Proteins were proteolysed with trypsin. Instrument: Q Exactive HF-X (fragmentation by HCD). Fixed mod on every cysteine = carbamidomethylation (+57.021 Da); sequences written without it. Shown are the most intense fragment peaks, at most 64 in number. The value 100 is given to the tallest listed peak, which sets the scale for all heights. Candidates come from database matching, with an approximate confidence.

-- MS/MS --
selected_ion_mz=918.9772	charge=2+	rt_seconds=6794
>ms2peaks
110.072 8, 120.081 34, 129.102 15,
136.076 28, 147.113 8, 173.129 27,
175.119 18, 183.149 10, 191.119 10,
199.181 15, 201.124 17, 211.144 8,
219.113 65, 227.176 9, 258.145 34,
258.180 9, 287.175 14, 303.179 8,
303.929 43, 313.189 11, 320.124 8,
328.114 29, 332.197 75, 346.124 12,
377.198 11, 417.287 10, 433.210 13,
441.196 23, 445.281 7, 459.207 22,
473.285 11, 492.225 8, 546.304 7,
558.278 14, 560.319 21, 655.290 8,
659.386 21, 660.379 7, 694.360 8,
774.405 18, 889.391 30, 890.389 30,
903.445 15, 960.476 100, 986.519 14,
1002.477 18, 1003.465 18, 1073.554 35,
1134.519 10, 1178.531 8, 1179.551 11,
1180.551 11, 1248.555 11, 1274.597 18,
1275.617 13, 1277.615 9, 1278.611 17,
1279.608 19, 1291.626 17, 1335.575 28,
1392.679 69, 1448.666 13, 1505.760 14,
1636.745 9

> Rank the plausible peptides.
FALITW[Dioxidation]IGEDVSGLQR 90%

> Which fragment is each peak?
- 120.081: immonium F
- 175.119: y1
- 191.119: a2
- 199.181: int(LI-CO)
- 219.113: b2
- 227.176: int(LI)
- 258.145: int(SGL)
- 303.179: y2
- 320.124: int(TW[Dioxidation])
- 332.197: b3
- 417.287: a4
- 433.210: int(ITW[Dioxidation])
- 445.281: b4
- 473.285: y4
- 560.319: y5
- 659.386: y6
- 774.405: y7
- 903.445: y8
- 960.476: y9
- 1073.554: y10
- 1274.597: y11-NH3
- 1291.626: y11
- 1392.679: y12
- 1505.760: y13

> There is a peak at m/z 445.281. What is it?
m/z 445.281 represents b4, namely the first 4 residues (FALI), charge 1+.

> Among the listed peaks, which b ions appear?
b2, b3 and b4.